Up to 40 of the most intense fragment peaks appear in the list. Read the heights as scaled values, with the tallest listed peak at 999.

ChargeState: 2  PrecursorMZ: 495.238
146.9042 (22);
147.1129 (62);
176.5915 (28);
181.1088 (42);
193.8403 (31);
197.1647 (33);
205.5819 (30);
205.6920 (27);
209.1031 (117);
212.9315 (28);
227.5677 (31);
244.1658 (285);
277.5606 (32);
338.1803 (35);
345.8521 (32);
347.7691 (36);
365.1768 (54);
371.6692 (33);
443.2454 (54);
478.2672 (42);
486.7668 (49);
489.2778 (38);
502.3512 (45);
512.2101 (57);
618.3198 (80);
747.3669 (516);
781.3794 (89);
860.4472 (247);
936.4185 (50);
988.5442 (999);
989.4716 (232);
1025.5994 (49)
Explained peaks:
mz,ion
147.1129,y1+ +K
244.1658,y2+ +P
478.2672,y4+ +YA
781.3794,y7+ +STD
209.1031,b2+ +HA
512.2101,b5+ +STD
181.1088,a2+
989.4716,parent+
What it could be: {"HASTDYAPK": "99%"}
Elemental formula: C43H64N12O15
Bond coverage: 4 of 8
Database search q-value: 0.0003
Protein's organism: Mus musculus
Measured neutral mass: 988.461 Da
Residues the ladder does not order: H1-A2, S3-D5, Y6-A7

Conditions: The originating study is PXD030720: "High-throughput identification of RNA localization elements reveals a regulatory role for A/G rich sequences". Organism(s): Mus musculus. Desthiobiotinylated in vitro transcribed RNA probes on streptavidin beads incubated with differentiated CAD or N2a cell lysate; eluates TCA-precipitated, microwave-assisted trypsin digestion; nanoAcquity UPLC with Q Exactive, HCD; MaxQuant label-free. Recorded for this sample: material: RNA pull-down eluate from differentiated neuronal cell lysate; extract: desthiobiotinylated RNA affinity purification. Digestion enzyme: trypsin. Run on Q Exactive HF. Peaks come from MaxQuant's processed lists, in which most multiply charged fragments are given as 1+.